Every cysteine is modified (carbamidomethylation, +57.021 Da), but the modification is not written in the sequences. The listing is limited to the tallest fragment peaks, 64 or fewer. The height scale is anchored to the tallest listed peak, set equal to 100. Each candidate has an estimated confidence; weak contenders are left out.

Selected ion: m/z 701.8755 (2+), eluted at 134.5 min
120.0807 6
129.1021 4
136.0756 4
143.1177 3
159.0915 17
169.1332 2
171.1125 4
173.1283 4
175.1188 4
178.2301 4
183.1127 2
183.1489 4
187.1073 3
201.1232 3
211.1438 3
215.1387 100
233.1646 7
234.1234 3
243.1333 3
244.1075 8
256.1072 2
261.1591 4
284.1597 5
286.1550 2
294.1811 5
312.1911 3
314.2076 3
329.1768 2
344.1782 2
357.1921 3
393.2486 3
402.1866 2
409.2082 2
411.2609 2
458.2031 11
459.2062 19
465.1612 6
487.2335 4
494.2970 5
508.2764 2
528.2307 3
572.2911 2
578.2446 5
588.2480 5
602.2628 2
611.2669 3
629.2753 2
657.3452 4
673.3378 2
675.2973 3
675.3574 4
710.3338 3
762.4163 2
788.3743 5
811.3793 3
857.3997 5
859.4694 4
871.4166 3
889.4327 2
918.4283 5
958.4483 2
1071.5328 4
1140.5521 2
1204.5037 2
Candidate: LFDSDPITVTVPV
Certainty: firm, 99%
Next best: n/a
Calculated mass: 1401.7391 Da | Error: -1.9 ppm | Backbone bonds with an ion: 7 of 12 | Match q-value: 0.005 | Species: Homo sapiens | Measured neutral mass: 1401.736 Da | Residues whose order the peaks leave open: L1-F2, D3-D5, V9-T10, P12-V13
Peak identities:
120.0807	imm F
173.1283	int(TV-CO)
183.1127	int(TV-H2O)
183.1489	int(PI-CO)
201.1232	int(TV)
211.1438	int(PI)
215.1387	y2
233.1646	a2
261.1591	b2
294.1811	int(PIT-H2O)
312.1911	int(PIT)
314.2076	y3
411.2609	int(PITV)
465.1612	int(FDSD)
578.2446	b5
675.2973	b6
788.3743	b7
871.4166	b8-H2O
889.4327	b8
1071.5328	b10-H2O

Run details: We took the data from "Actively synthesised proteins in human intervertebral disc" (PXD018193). Organism of origin: Homo sapiens. Sample conditions: material: annulus fibrosus; treatment: ex vivo explant culture with heavy arginine and lysine in hypoxia (1% oxygen); time: 7 days; medium: arginine- and lysine-free alpha-MEM with 10% dialysed FBS, Arg6 and Lys4. Digestion of the proteins employed trypsin. Run on Orbitrap Fusion Lumos, fragmented with HCD.